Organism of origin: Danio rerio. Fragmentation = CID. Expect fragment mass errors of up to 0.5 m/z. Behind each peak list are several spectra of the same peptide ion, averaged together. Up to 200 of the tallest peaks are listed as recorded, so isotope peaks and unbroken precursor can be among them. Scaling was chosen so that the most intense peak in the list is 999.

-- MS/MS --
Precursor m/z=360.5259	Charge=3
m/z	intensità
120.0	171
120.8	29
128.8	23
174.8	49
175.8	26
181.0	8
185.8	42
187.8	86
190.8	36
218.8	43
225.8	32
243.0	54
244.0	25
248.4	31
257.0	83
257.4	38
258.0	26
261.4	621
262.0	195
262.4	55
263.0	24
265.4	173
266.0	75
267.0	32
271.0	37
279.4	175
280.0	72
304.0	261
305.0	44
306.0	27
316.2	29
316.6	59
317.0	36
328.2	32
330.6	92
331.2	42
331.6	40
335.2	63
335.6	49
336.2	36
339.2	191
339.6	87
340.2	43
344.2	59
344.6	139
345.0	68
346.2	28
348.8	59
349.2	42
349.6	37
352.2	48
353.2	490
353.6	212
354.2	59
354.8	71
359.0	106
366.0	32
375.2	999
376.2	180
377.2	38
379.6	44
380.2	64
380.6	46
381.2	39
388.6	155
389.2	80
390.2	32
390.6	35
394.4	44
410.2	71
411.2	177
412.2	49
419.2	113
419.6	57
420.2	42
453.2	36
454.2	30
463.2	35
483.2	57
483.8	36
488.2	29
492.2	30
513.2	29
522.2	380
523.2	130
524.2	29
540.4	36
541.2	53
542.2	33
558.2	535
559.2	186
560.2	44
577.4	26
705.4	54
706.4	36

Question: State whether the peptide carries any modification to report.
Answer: No modifications to list.

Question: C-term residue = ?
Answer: Arginine, R.

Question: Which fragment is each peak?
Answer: y(2) +ER at 304.0, y(3) +A at 375.2, y(4) +F at 522.2, y(4)^2+ at 261.4, y(7)^2+ +PAF at 419.2, b(2) +NK at 243.0, b(4) +PA at 411.2, b(5) +F at 558.2, b(6) +F at 705.4, b(6)^2+ at 353.2, b(7)^2+ +A at 388.6, b(6)-NH3^2+ or b(6)-H2O^2+ at 344.6, F immonium at 120.0, y(3) isotope at 376.2, b(4) isotope at 412.2, y(4) isotope at 523.2, b(5) isotope at 559.2

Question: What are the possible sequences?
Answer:
* NKPAFFAER 0.99

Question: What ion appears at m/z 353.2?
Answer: The peak at m/z 353.2 comes from b(6)^2+, that is, the first 6 residues (NKPAFF), charge 2+.